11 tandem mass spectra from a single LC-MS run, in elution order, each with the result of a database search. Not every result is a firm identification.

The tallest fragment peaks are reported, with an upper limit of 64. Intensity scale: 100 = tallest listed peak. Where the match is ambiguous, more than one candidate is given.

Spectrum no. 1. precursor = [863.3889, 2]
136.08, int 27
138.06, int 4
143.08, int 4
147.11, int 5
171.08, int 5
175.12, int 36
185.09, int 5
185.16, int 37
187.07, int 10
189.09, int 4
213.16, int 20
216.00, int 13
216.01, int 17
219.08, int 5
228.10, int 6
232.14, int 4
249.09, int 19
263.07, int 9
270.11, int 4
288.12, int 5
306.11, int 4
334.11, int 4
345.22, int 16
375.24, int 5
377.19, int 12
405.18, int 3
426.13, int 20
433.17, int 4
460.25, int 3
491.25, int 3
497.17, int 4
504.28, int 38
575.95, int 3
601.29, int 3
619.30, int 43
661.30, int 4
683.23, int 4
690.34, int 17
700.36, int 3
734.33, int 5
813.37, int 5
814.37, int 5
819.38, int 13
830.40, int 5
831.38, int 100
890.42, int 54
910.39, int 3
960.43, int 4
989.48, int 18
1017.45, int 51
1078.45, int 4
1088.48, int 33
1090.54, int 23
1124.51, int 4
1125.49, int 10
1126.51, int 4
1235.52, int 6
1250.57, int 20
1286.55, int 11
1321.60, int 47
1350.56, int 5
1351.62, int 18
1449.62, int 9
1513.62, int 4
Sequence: M[Oxidation]TGVPVSQM[Dioxidation]GASDIER
Conf.: 0.90
Fragment assignments:
y1	175.12
y5	619.30
y6	690.34
y8	910.39
y10	1125.49
y12	1321.60
b2	249.09
b3	306.11
b4	405.18
y5-H2O	601.29
b2-CH4SO	185.09
a4	377.19

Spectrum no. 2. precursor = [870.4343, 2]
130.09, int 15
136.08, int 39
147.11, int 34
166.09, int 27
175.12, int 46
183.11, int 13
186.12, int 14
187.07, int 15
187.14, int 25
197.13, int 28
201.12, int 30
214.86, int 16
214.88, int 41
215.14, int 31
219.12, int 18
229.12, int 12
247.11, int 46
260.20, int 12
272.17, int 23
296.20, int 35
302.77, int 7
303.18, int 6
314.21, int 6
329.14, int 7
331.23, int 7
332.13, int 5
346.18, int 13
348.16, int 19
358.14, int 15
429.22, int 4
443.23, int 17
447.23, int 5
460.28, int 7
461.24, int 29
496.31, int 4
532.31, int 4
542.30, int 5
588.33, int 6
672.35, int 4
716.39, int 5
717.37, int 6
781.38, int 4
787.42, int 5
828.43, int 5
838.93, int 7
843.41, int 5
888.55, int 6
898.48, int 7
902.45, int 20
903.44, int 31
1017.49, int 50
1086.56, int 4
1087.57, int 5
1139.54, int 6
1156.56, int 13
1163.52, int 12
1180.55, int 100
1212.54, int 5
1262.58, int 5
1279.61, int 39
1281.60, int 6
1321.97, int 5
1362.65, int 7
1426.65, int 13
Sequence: LTVM[Oxidation]VYN[Deamidated]GEQQEAIK
Conf.: 0.75
Could also be: LTVM[Oxidation]VYNGEQ[Deamidated]QEAIK, 0.20
The doubt is over which residue is modified.
Fragment assignments for the leading candidate:
y1	147.11
y2	260.20
y3	331.23
y4	460.28
y5	588.33
y6	716.39
y8	902.45
y9	1017.49
y10	1180.55
y11	1279.61
y12	1426.65
b2	215.14
b3	314.21
b4	461.24
y1-NH3	130.09
y10-NH3	1163.52
y12-CH4SO	1362.65
b2-H2O	197.13
b3-H2O	296.20
b4-H2O	443.23
b5-CH4SO	496.31
b5-H2O	542.30
a2	187.14
internal-TV-H2O	183.11
internal-GE	187.07
internal-TV	201.12
internal-VM[Oxidation]-CO	219.12
internal-VM[Oxidation]	247.11
internal-QEA	329.14
internal-VM[Oxidation]V	346.18
internal-TVM[Oxidation]	348.16
internal-TVM[Oxidation]V	447.23
imm(Y)	136.08

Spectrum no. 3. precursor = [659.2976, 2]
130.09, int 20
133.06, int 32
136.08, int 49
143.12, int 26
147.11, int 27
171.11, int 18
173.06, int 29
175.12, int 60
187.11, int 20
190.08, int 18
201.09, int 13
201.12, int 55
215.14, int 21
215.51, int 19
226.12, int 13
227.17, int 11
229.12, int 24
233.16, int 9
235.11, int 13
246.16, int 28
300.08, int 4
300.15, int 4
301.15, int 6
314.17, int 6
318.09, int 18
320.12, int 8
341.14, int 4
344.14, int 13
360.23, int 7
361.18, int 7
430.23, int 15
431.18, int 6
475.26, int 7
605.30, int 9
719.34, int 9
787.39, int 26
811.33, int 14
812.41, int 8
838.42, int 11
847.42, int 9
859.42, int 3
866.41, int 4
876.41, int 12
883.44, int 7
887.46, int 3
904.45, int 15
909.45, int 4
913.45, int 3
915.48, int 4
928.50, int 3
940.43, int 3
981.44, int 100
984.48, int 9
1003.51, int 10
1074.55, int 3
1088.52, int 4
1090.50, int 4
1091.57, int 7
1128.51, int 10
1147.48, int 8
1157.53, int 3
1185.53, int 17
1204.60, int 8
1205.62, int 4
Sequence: AVYRDNFDFGN
Conf.: 0.99
Fragment assignments:
y1	133.06
y2	190.08
y9	1147.48
b2	171.11
b5	605.30
b6	719.34
b7	866.41
b8	981.44
b9	1128.51
b10	1185.53
y2-NH3	173.06
y3-NH3	320.12
a2	143.12
a7	838.42
a10	1157.53
imm(Y)	136.08

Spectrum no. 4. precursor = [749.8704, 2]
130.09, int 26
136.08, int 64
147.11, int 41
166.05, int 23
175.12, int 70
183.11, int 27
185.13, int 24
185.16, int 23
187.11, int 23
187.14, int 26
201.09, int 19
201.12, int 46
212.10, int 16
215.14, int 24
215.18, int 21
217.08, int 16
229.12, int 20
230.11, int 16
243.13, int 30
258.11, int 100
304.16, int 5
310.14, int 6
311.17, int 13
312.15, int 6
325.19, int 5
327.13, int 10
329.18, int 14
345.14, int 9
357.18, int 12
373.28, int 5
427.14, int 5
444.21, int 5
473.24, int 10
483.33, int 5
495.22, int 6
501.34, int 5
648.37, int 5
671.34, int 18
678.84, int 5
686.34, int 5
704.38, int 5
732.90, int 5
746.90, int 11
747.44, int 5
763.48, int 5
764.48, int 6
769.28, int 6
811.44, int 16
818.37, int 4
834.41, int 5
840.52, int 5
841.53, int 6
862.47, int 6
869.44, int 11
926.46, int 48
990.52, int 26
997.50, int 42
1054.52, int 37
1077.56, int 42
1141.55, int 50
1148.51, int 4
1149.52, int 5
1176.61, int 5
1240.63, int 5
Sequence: GAEVSGADYM[Oxidation]QILK isolated at M+1
Conf.: 0.99
Fragment assignments:
y1	147.11
y3	373.28
y4	501.34
y5	648.37
y6	811.44
y7	926.46
y8	997.50
y9	1054.52
y10	1141.55
y11	1240.63
b3	258.11
b4	357.18
b5	444.21
y1-NH3	130.09
y4-H2O	483.33
y6-CH4SO	747.44
y7-CH4SO	862.47
y9-CH4SO	990.52
y10-CH4SO	1077.56
a3	230.11
a4	329.18
internal-VS	187.11
internal-AE	201.09
internal-EV-CO	201.12
internal-EV	229.12
imm(Y)	136.08

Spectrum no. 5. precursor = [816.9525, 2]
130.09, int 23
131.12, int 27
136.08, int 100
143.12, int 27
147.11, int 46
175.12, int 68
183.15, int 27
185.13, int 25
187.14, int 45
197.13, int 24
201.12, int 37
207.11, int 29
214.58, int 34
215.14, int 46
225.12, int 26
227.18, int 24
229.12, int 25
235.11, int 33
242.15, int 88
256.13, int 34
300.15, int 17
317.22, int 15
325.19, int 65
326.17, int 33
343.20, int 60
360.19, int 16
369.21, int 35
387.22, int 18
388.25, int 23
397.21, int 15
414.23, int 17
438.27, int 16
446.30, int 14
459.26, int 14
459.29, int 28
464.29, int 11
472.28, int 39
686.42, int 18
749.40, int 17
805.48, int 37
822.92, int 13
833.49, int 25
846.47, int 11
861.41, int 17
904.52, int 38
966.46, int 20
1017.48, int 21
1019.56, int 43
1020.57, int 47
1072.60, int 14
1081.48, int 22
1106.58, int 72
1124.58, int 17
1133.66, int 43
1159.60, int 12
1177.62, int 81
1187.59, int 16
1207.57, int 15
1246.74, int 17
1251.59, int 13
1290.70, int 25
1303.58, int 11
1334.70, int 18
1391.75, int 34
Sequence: IQTLASN[Deamidated]AFNIAAAVK
Conf.: 0.99
Fragment assignments:
y1	147.11
y3	317.22
y4	388.25
y5	459.29
y7	686.42
y8	833.49
y9	904.52
y10	1019.56
y11	1106.58
y12	1177.62
y13	1290.70
y14	1391.75
b2	242.15
b3	343.20
y1-NH3	130.09
y12-H2O	1159.60
b2-NH3	225.12
b3-H2O	325.19
b3-NH3	326.17
b4-H2O	438.27
internal-QTLA	414.23
y10 iso1	1020.57

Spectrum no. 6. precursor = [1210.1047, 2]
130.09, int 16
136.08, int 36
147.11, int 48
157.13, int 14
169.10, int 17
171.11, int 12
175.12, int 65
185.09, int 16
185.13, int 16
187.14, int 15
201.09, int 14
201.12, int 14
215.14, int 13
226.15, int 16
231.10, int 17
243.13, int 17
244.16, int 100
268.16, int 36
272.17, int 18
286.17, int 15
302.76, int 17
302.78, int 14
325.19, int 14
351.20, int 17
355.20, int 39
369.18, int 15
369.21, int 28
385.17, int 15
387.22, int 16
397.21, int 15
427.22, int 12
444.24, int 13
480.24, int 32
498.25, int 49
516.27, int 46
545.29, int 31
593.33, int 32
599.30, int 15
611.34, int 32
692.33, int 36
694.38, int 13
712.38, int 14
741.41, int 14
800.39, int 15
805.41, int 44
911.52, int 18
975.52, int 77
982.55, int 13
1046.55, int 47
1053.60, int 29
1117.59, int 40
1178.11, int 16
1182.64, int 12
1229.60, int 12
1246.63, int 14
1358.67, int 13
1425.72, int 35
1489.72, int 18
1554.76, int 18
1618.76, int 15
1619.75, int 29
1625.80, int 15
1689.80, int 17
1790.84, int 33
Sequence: ALTTELTAEN[Deamidated]QEAAGLIM[Oxidation]TAEPK
Conf.: 0.55
Could also be: ALTTELTAENQ[Deamidated]EAAGLIM[Oxidation]TAEPK, 0.45
The doubt is over which residue is modified.
Fragment assignments for the leading candidate:
y1	147.11
y2	244.16
y4	444.24
y5	545.29
y6	692.33
y7	805.41
y9	975.52
y10	1046.55
y11	1117.59
y12	1246.63
y14	1489.72
y15	1618.76
y16	1689.80
y17	1790.84
b2	185.13
b3	286.17
b4	387.22
b5	516.27
y1-NH3	130.09
y2-H2O	226.15
y3-H2O	355.20
y4-NH3	427.22
y7-CH4SO	741.41
y9-CH4SO	911.52
y10-CH4SO	982.55
y11-CH4SO	1053.60
y12-NH3	1229.60
y14-CH4SO	1425.72
y15-CH4SO	1554.76
y16-CH4SO	1625.80
b3-H2O	268.16
b4-H2O	369.21
b5-H2O	498.25
b6-H2O	611.34
b7-H2O	712.38
a2	157.13
internal-GL	171.11
internal-LT-CO	187.14
internal-AE	201.09
internal-LT	215.14
internal-TE	231.10
internal-EL	243.13

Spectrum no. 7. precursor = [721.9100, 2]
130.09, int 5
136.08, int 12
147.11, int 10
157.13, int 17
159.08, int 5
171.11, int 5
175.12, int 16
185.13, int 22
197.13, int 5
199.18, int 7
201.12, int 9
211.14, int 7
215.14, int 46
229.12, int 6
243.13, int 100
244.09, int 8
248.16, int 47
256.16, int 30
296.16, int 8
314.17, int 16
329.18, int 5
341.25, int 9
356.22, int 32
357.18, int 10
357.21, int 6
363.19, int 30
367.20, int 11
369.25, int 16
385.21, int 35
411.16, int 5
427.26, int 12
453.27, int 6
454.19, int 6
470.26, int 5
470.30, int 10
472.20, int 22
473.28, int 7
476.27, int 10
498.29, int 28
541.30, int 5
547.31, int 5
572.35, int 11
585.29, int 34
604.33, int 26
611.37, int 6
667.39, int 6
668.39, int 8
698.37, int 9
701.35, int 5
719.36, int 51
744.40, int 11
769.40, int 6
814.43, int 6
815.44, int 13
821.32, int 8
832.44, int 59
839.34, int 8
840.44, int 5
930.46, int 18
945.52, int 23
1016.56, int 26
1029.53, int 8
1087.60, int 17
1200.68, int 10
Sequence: LAEALILR[Deamidated]ADTQK
Conf.: 0.55
Could also be: LAEALILRADTQ[Deamidated]K, 0.30
The doubt is over which residue is modified.
Fragment assignments for the leading candidate:
y1	147.11
b2	185.13
b3	314.17
b4	385.21
b5	498.29
b6	611.37
y1-NH3	130.09
b3-H2O	296.16
b4-H2O	367.20
a2	157.13
a4	357.21
a5	470.30
internal-EALI	427.26

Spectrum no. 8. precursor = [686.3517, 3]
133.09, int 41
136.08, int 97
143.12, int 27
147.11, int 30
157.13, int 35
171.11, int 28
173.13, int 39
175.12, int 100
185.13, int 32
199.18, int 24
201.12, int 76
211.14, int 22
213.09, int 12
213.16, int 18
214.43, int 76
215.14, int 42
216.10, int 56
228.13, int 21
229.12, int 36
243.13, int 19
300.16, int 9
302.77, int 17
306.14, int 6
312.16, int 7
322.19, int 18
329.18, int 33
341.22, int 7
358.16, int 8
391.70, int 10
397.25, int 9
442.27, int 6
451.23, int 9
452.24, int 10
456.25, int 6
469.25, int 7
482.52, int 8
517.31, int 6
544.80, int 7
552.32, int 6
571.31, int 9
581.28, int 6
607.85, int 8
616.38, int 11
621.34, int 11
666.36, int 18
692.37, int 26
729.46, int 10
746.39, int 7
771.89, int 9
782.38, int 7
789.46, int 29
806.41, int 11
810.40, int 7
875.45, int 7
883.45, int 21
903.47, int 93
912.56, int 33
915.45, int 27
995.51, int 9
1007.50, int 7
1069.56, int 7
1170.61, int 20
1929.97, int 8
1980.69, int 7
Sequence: TNLLYWGTTTPNAGLEFR isolated at M+3
Conf.: 0.99
Fragment assignments:
y1	175.12
y2	322.19
y3	451.23
y5	621.34
y6	692.37
y7	806.41
y8	903.47
y8++	452.24
b2	216.10
b3	329.18
b4	442.27
b3-NH3	312.16
internal-TTP	300.16
internal-NLL	341.22
imm(Y)	136.08

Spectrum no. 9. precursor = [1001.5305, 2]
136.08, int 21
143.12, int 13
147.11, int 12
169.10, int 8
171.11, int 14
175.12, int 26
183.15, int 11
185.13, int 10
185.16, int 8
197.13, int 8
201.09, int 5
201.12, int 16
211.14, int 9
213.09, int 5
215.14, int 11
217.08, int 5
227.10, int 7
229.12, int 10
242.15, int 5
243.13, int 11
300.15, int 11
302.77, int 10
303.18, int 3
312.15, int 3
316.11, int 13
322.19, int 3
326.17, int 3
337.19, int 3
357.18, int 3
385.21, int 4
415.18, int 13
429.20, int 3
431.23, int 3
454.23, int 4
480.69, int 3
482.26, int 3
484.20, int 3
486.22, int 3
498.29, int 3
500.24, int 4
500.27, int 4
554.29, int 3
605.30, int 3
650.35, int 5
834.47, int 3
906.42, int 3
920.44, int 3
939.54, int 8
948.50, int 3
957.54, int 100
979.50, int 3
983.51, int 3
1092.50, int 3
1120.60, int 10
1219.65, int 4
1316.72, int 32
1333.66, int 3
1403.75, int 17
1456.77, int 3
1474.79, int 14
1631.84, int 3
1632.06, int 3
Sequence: VAEDIASPVTANAIQ[Deamidated]QFVK
Conf.: 0.55
Could also be: VAEDIASPVTANAIQQ[Deamidated]FVK, 0.45
The doubt is over which residue is modified.
Fragment assignments for the leading candidate:
y1	147.11
y5	650.35
y7	834.47
y10	1120.60
y12	1316.72
y13	1403.75
y14	1474.79
b2	171.11
b3	300.15
b4	415.18
b10	983.51
y14-H2O	1456.77
a2	143.12
internal-AED	316.11
internal-SPVT	385.21
internal-AEDI	429.20
internal-PVTANA	554.29

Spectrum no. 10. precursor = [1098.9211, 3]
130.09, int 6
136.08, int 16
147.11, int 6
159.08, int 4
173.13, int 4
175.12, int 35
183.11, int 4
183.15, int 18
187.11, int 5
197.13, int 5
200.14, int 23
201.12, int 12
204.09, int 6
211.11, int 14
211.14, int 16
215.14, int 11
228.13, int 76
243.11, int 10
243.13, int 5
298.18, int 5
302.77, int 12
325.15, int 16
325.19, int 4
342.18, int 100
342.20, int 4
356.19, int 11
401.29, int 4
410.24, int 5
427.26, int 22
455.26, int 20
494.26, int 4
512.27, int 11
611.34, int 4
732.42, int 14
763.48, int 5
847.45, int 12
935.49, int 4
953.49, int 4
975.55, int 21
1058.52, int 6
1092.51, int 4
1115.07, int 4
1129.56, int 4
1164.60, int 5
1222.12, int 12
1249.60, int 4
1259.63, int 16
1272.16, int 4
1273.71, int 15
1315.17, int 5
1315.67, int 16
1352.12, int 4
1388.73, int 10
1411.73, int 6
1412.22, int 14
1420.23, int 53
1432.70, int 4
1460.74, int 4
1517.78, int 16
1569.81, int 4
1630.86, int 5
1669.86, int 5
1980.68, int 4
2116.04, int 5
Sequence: VQNIPISVN[Deamidated]VLNDQQIEDANIKDTTELIR isolated at M+1
Conf.: 0.90
Fragment assignments:
y1	175.12
y3	401.29
y6	732.42
y7	847.45
y8	975.55
y11	1273.71
y12	1388.73
y13	1517.78
y14	1630.86
y18	2116.04
y18++	1058.52
y19++	1115.07
y20++	1164.60
y21++	1222.12
y23++	1315.17
y25++	1420.23
b2	228.13
b3	342.18
b4	455.26
y25-NH3++	1411.73
b2-NH3	211.11
b3-NH3	325.15
a2	200.14
a4	427.26
internal-IS-CO	173.13
internal-IS-H2O	183.11
internal-IP-CO	183.15
internal-SV	187.11
internal-IS	201.12
internal-IP	211.14
internal-IE-CO	215.14
internal-QN	243.11
internal-IE	243.13
internal-PIS	298.18
internal-NIP	325.19
internal-QNI	356.19
internal-PISVN[Deamidated]	512.27
internal-PISVN[Deamidated]V	611.34
y23++ iso1	1315.67
y25-NH3++ iso1	1412.22

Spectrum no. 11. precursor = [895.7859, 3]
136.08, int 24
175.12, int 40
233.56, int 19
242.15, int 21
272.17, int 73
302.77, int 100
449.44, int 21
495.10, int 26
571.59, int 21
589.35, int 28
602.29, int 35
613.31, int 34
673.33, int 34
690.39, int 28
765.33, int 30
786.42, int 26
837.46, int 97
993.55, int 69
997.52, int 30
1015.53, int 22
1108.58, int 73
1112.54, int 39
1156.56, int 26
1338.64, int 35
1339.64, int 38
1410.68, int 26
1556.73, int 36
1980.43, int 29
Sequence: APQSAFALQTIFADDN[Deamidated]GVFTFGIPR isolated at M+1
Conf.: 0.90
Fragment assignments:
y1	175.12
y2	272.17
y5	589.35
y6	690.39
y7	837.46
y9	993.55
y10	1108.58
y12	1338.64
y14	1556.73
b6	602.29
b7	673.33
b8	786.42
b10	1015.53
b10-H2O	997.52
internal-LQ	242.15
y12 iso1	1339.64

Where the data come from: Protein cleavage by trypsin. Run on Q Exactive.